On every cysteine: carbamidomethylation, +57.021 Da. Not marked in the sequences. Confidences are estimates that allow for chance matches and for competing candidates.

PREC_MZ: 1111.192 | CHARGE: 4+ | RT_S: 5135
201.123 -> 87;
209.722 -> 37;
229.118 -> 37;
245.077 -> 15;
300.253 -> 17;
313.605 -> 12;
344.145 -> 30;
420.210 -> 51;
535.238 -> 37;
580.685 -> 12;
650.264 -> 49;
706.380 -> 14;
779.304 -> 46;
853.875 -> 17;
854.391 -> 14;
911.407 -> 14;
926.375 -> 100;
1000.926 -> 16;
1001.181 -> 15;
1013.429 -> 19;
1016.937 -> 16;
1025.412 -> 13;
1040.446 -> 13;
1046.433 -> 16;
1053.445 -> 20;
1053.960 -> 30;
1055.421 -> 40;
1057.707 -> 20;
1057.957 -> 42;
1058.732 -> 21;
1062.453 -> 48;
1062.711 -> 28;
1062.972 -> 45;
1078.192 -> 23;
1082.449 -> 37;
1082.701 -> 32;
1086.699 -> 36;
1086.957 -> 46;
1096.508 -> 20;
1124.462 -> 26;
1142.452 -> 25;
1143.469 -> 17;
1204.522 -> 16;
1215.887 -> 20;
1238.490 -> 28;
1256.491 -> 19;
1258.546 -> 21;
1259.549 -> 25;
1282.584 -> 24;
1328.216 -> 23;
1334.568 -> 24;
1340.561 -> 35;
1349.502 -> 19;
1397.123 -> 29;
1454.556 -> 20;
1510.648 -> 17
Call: DLDEEGS[Phospho]EKELHENVLDKELEENDS[Phospho]ENSEFEDDGSEK (90%)
PTMs: phosphorylation on S7 and phosphorylation on S25; Intensity explained: 47%; Cleavages seen: 11 of 36; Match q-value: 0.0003; Source protein: 17S U2 SnRNP complex component HTATSF1 (HTATSF1, O43719); Position in protein: 573-609; Protein's organism: Homo sapiens; Measured neutral mass: 4440.739 Da
Labelled peaks: 420.21 is y4 | 535.24 is y5 | 650.26 is y6 | 779.30 is y7 | 926.38 is y8 | 1055.42 is y9 | 1142.45 is y10 | 1256.49 is y11 | 1025.41 is y34++++ | 229.12 is b2 | 344.15 is b3 | 1016.94 is b17++ | 1238.49 is y11-H2O | 1454.56 is y13-H3PO4 | 853.88 is b15-H3PO4++ | 1096.51 is b19-H3PO4++ | 201.12 is a2 | 1086.70 is parent-H3PO4++++ | 245.08 is int(DE) | 1086.96 is parent-H3PO4++++ isotope

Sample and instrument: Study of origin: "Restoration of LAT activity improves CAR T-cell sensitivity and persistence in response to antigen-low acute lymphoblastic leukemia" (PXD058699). Sample origin: Homo sapiens. Digestion enzyme: trypsin. Acquisition details: instrument Q Exactive HF-X, fragmentation HCD.